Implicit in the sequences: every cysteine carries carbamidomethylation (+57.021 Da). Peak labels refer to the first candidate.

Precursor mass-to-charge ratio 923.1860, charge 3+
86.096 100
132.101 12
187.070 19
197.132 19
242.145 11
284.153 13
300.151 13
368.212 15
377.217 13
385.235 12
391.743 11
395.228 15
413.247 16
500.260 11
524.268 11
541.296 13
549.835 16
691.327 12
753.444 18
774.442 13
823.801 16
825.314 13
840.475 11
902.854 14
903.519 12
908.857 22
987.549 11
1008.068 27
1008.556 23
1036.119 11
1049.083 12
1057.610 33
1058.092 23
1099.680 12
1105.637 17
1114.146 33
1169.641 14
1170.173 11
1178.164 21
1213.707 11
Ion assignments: 86.096 = imm(L/I), 1057.610 = y18(2+), 1114.146 = y19(2+), 1008.068 = y17(2+), 1178.164 = y20(2+), 187.070 = b2, 753.444 = b7, 1105.637 = y19-NH3(2+), 549.835 = y9(2+), 413.247 = b4, 395.228 = b4-H2O, 1169.641 = y20-NH3(2+), 541.296 = b5, 300.151 = b3, 1049.083 = y18-NH3(2+), 840.475 = b8, 524.268 = b5-NH3, 1213.707 = y10
Peptide call: EGLLQLVSDK[Carbamyl]TLLTDPIFRPLVEK
ID confidence: very weak
Neutral mass: 2766.536 Da

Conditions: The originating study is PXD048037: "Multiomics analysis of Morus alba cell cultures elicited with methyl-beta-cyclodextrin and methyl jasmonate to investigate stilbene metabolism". The sample originates from Morus alba. The sample: material: suspension culture cells; extract: total protein, phenol extraction, tryptic digest. The proteins underwent trypsin digestion. Spectra from 6550 iFunnel Q-TOF LC/MS, fragmentation method CID.